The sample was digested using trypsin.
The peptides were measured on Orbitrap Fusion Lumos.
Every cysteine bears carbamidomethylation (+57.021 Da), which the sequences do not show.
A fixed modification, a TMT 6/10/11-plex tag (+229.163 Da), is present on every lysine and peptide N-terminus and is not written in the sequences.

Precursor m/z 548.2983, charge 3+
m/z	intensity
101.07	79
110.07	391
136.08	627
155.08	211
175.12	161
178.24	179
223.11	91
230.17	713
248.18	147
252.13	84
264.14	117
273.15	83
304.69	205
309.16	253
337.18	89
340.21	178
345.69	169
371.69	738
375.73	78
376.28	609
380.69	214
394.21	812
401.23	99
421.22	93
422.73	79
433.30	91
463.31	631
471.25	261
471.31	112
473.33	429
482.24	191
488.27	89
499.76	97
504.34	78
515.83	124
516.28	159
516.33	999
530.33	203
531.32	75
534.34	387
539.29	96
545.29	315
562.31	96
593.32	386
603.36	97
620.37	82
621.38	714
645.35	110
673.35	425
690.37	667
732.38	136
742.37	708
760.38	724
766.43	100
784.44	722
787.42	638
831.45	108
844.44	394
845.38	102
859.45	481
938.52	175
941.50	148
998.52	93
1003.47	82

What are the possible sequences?
- GNSGQSVYSASK, 99%

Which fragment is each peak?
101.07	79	imm. Q
110.07	391	?
136.08	627	imm. Y
155.08	211	?
175.12	161	?
178.24	179	?
223.11	91	?
230.17	713	tag ion
248.18	147	?
252.13	84	?
264.14	117	?
273.15	83	?
304.69	205	?
309.16	253	?
337.18	89	?
340.21	178	?
345.69	169	?
371.69	738	?
375.73	78	?
376.28	609	y_1
380.69	214	?
394.21	812	?
401.23	99	b_2
421.22	93	?
422.73	79	?
433.30	91	?
463.31	631	y_2
471.25	261	?
471.31	112	?
473.33	429	?
482.24	191	?
488.27	89	b_3
499.76	97	?
504.34	78	?
515.83	124	?
516.28	159	?
516.33	999	y_3-H2O
530.33	203	?
531.32	75	?
534.34	387	y_3
539.29	96	?
545.29	315	b_4
562.31	96	?
593.32	386	?
603.36	97	y_4-H2O
620.37	82	?
621.38	714	y_4
645.35	110	a_5
673.35	425	b_5
690.37	667	?
732.38	136	a_6
742.37	708	b_6-H2O
760.38	724	b_6
766.43	100	y_5-H2O
784.44	722	y_5
787.42	638	?
831.45	108	a_7
844.44	394	?
845.38	102	?
859.45	481	b_7
938.52	175	?
941.50	148	?
998.52	93	?
1003.47	82	?

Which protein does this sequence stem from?
3-ketoacyl-[acyl-carrier-protein] reductase beta subunit (CBR4, A0ABI7WR85), residues 141 to 152.

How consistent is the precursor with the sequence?
The calculated value is m/z 548.2982, and the resulting error is +0.2 ppm.